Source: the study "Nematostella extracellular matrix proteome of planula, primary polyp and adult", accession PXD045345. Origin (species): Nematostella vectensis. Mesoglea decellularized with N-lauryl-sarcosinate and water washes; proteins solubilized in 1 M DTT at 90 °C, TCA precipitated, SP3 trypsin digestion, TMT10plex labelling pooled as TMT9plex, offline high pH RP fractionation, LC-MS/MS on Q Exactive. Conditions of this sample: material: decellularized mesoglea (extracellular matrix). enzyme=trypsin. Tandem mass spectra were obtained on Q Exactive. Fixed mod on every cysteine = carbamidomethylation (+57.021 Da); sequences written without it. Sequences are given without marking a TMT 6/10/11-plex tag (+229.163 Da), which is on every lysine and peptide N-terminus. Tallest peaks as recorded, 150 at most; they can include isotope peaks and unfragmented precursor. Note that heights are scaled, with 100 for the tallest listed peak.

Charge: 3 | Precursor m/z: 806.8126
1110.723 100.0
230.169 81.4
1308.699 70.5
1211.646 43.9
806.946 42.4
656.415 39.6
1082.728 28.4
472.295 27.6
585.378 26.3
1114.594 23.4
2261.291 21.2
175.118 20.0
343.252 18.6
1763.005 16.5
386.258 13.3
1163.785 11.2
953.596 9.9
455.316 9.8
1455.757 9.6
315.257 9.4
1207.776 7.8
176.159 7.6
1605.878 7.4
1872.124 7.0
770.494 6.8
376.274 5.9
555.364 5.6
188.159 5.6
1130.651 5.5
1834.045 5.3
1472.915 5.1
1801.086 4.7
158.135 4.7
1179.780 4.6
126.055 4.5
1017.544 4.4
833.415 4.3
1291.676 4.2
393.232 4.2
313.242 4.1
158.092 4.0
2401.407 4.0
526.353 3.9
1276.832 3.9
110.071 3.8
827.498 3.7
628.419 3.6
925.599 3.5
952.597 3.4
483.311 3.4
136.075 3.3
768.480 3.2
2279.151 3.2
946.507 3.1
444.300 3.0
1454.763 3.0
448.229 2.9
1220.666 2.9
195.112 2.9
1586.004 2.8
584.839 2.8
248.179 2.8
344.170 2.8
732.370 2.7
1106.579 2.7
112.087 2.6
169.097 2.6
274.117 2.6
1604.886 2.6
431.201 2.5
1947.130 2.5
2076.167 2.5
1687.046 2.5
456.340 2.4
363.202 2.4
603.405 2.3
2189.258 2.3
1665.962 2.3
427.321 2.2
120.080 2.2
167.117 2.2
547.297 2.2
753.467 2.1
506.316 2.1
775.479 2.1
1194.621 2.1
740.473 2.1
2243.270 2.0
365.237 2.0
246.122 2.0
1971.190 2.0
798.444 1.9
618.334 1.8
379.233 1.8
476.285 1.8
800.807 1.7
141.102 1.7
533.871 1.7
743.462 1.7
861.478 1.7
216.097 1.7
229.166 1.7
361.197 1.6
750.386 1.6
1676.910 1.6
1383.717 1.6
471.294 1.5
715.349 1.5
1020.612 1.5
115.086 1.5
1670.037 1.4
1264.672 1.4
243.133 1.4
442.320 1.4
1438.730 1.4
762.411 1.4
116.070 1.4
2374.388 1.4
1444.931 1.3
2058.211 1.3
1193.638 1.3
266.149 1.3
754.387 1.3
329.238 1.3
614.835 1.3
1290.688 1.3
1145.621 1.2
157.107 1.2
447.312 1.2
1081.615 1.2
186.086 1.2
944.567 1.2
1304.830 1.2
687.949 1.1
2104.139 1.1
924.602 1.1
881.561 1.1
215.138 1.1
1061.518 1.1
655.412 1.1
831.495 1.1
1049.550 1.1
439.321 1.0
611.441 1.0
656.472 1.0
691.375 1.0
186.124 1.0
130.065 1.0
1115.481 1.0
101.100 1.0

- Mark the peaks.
  y1+ +R 175.12
y2+ +W 361.20
y3+ +S 448.23
y4+ +V 547.30
y5+ +A 618.33
y6+ +N 732.37
y7+ +T 833.42
y8+ +L 946.51
y9+ +A 1017.54
y10+ +P 1114.59
y11+ +P 1211.65
y12+ +P 1308.70
y13+ +K 1665.96
y14+ +P 1763.01
y15+ +A 1834.05
y16+ +L 1947.13
y17+ +E 2076.17
b1+ +L 343.25
b2+ +E 472.30
b3+ +L 585.38
b4+ +A 656.42
b5+ +P 753.47
b6+ +K 1110.72
b7+ +P 1207.78
b8+ +P 1304.83
b10+ +PA 1472.92
b11+ +L 1586.00
b12+ +T 1687.05
b13+ +N 1801.09
b14+ +A 1872.12
b15+ +V 1971.19
b16+ +S 2058.21
y1-H2O+ 157.11
y1-NH3+ 158.09
y2-NH3+ 344.17
y3-NH3+ 431.20
y6-NH3+ 715.35
y11-H2O+ 1193.64
y11-NH3+ 1194.62
y12-H2O+ 1290.69
y12-NH3+ 1291.68
b16-H2O++ 1020.61
a1+ 315.26
a2+ 444.30
a4+ 628.42
a6+ 1082.73
a7+ 1179.78
a8+ 1276.83
a10+ 1444.93
precursor-H2O+++ 800.81
int AP-CO 141.10
int PP-CO 167.12
int AP 169.10
int NA 186.09
int PP 195.11
int LT 215.14
int TN 216.10
int EL 243.13
int SW-CO 246.12
int PPA 266.15
int SW 274.12
int PPPA 363.20
int PPAL 379.23
int PK-CO 427.32
int PK 455.32
int PPPAL 476.29
int APK 526.35
R-NH3 immonium 112.09
intact tag 230.17

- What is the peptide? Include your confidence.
  1. LELAPKPPPALTNAVSWR (0.99)